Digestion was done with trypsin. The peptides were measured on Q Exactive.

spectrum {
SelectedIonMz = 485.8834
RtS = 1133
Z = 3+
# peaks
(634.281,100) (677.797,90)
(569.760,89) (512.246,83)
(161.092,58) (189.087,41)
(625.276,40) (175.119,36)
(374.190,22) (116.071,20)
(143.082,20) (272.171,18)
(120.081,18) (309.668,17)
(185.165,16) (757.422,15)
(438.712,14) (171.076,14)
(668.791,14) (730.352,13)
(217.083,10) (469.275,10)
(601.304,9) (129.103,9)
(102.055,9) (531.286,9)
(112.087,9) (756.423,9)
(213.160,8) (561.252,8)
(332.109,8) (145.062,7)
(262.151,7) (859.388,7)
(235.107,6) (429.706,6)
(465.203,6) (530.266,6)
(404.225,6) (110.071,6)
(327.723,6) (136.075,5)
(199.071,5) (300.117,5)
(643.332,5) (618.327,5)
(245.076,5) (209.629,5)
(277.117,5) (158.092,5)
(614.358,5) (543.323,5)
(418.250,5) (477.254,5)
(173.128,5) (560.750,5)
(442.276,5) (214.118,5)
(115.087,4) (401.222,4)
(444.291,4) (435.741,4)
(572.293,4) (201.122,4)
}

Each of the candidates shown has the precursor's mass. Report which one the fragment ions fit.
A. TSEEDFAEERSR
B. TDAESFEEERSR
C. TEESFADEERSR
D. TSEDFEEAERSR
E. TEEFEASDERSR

(D)
b and y ion matches: 9 for A, 6 for B, 5 for C, 13 for D and 5 for E.

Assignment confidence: very strong
Explained peaks: y10^2 = 634.281 | y11^2 = 677.797 | y9^2 = 569.760 | y8^2 = 512.246 | a2 = 161.092 | b2 = 189.087 | y10-H2O^2 = 625.276 | y1 = 175.119 | y6^2 = 374.190 | F immonium = 120.081 | y5^2 = 309.668 | y7^2 = 438.712 | b2-H2O = 171.076 | y11-H2O^2 = 668.791 | y6-NH3 = 730.352 | internal SE = 217.083 | y5-NH3 = 601.304 | E immonium = 102.055 | R-NH3 immonium = 112.087 | y9-NH3^2 = 561.252 | internal SED = 332.109 | y2 = 262.151 | y7-NH3 = 859.388 | y7-H2O^2 = 429.706 | y4-NH3 = 530.266 | internal SE-H2O = 199.071 | b3-H2O = 300.117 | y5 = 618.327 | internal ED = 245.076 | y3^2 = 209.629 | internal FE = 277.117 | y1-NH3 = 158.092 | y3 = 418.250 | y9-H2O^2 = 560.750 | y3-NH3 = 401.222